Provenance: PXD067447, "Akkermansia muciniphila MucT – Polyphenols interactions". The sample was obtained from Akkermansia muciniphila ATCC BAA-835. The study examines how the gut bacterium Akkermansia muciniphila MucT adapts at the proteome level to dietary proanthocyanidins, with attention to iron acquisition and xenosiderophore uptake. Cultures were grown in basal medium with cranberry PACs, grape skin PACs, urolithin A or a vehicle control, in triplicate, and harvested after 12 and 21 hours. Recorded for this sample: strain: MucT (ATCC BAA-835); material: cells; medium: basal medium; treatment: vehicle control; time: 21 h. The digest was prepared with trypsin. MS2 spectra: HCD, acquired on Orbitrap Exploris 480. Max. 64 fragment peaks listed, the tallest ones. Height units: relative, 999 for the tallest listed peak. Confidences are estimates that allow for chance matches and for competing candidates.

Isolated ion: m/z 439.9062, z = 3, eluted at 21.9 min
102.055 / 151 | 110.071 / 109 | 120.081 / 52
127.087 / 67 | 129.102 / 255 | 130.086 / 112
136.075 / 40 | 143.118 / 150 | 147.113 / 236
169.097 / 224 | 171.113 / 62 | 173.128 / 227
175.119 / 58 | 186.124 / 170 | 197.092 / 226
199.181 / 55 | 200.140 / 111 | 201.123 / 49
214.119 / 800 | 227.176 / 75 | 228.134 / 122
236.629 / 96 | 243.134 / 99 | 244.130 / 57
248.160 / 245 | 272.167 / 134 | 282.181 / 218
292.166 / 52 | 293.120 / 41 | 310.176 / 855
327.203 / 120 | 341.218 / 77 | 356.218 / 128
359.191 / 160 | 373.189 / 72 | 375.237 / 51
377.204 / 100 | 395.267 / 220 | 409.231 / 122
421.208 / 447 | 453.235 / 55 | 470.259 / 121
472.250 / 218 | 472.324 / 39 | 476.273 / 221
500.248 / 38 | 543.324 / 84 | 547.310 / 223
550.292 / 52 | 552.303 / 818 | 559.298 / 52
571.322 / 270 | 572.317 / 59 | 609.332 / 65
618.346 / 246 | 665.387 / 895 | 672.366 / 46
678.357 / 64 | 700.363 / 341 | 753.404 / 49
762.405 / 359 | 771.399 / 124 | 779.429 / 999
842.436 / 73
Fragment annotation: immonium E 102.06; y1-H2O 129.10; y1-NH3 130.09; y1 147.11; a2 173.13; b2 201.12; b4^2 236.63; y2 248.16; y3-H2O 359.19; y3 377.20; b4 472.25; y4 476.27; int. RDVE 500.25; a5 543.32; y5 547.31; y10-H2O^2 550.29; y10^2 559.30; b5 571.32; y6 618.35; a6 672.37; b6 700.36; b7 771.40; b8 842.44
Possible sequences:
* SIRDVEAAVETK - 0.99
PTMs: none | Elemental formula: C55H96N16O21 | Monoisotopic mass: 1316.6936 Da | Precursor mass error: +2.4 ppm | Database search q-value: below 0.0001 | From protein: Uncharacterized protein (Amuc_0574, B2UPD4) | Neutral mass: 1316.697 Da | Order not fixed by the main ion series: S1-I2, R3-D4
Another precursor seems to contribute: VNIIEYK/2 at m/z 439.75, with b2 214.12; y2 310.18; b3 327.20; y4 552.30; y5 665.39; y6 779.43